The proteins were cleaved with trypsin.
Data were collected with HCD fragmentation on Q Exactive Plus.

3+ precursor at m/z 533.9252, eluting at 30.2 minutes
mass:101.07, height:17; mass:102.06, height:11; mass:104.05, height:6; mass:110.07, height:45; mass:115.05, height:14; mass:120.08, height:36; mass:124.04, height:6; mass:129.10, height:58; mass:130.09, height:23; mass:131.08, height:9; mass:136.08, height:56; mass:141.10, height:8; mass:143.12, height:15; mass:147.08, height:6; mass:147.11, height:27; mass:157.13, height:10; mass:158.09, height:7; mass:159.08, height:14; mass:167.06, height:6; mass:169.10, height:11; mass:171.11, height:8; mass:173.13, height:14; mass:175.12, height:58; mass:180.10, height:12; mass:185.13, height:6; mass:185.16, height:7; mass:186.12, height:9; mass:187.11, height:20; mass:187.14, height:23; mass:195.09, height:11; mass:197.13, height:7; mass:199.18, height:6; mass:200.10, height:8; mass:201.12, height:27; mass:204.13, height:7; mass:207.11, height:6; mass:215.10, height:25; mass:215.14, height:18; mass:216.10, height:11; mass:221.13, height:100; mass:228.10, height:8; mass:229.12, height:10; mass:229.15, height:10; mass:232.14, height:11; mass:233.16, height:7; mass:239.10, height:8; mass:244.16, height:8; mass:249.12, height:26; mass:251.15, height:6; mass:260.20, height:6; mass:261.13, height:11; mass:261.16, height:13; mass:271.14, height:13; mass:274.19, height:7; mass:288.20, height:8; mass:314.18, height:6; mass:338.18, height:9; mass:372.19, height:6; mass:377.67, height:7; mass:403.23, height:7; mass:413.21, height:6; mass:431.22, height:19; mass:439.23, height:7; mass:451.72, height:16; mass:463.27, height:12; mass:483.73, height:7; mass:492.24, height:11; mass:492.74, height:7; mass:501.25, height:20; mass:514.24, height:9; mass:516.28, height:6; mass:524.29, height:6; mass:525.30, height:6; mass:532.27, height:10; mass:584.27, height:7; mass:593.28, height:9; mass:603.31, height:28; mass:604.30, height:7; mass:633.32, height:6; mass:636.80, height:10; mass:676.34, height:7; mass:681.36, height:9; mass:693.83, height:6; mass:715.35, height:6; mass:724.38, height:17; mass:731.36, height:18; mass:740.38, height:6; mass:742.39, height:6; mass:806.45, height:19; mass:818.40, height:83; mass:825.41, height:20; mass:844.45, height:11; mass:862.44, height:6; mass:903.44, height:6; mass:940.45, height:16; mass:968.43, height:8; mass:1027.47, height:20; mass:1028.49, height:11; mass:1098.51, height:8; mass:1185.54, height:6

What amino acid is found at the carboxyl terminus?
Arginine (R).

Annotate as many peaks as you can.
175.12 -> y1, 338.18 -> y2, 439.23 -> y3, 681.36 -> y4, 825.41 -> y6, 413.21 -> y6++, 940.45 -> y7, 1027.47 -> y8, 514.24 -> y8++, 1098.51 -> y9, 1185.54 -> y10, 593.28 -> y10++, 636.80 -> y11++, 215.10 -> b2, 158.09 -> y1-NH3, 584.27 -> y10-H2O++, 187.11 -> a2, 431.22 -> int(SK[GG]T), 136.08 -> immonium Y

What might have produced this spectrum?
{"VDLSSASDGSK[GG]TYR": "high"}

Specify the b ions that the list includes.
b2.